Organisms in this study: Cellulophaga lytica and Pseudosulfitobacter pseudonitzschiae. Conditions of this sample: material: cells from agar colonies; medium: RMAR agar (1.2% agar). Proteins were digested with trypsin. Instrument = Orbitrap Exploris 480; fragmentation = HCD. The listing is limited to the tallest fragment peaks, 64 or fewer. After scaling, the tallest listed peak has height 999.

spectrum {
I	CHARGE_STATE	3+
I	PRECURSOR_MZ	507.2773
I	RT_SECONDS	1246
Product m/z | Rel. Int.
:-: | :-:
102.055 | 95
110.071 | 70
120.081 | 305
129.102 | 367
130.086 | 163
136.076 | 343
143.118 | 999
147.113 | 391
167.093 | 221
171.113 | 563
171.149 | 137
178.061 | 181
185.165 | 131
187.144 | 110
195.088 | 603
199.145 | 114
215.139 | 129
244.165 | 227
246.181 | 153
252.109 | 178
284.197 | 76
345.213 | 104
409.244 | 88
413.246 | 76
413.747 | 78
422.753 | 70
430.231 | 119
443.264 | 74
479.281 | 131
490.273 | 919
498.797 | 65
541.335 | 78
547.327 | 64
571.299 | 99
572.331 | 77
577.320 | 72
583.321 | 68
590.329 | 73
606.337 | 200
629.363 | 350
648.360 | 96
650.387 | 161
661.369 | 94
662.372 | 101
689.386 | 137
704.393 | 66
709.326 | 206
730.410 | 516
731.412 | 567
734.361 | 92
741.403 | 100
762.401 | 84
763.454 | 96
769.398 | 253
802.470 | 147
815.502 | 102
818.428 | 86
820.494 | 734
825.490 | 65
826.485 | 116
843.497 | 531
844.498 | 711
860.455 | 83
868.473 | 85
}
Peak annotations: imm E at 102.055; imm F at 120.081; y1-H2O at 129.102; y1-NH3 at 130.086; y1 at 147.113; y8^2 at 430.231; b4 at 443.264; y5 at 577.320; b5 at 590.329; y6 at 648.360; b6 at 661.369; b7-NH3 at 741.403; y7 at 762.401
Best hit: KLNSFAPNASETLK
Estimated confidence: 0.90
PTMs: none
Molecular formula: C67H110N18O22
Calculated mass: 1518.8042 Da
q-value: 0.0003
Taxon: Cellulophaga lytica
Probable co-eluting peptide: GHGLGLAYVK, 2+, precursor 507.79. Ions: b2 at 195.088; y2 at 246.181; b3 at 252.109; y3 at 409.244; b7 at 606.337; y6 at 650.387; b8 at 769.398; y8 at 820.494; b9 at 868.473